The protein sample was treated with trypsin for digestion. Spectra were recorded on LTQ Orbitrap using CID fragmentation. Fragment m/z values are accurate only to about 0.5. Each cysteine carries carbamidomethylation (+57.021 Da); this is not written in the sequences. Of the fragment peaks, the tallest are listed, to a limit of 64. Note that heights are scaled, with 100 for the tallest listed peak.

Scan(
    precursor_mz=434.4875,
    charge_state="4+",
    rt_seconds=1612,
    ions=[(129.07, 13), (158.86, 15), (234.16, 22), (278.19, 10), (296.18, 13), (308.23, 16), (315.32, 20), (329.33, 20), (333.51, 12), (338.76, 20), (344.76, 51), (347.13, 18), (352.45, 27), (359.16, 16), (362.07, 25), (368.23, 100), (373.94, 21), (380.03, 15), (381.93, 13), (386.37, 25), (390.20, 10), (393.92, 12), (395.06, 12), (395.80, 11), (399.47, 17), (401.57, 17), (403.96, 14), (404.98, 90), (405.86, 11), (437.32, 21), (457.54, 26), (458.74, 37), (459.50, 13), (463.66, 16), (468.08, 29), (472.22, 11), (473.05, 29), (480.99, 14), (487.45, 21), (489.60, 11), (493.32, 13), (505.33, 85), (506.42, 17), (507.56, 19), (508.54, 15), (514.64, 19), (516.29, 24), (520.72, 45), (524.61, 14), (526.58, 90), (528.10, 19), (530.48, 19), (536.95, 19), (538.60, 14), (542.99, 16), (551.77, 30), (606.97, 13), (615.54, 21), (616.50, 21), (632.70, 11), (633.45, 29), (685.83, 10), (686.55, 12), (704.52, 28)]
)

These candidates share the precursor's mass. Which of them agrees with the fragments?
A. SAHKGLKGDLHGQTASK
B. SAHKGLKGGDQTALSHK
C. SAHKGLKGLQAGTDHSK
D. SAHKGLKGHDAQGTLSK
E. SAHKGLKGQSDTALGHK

D fits best.

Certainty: very high, 99%
What each peak is:
  368.23 b11^3
  526.58 y15^3
  505.33 y5
  344.76 b10^3
  458.74 b9^2
  551.77 b11^2
  633.45 y6
  704.52 y7
  516.29 b10^2
  234.16 y2
  507.56 y10^2 or b10-H2O^2
  347.13 y3
  506.42 y5+i
  296.18 b3
  278.19 b3-H2O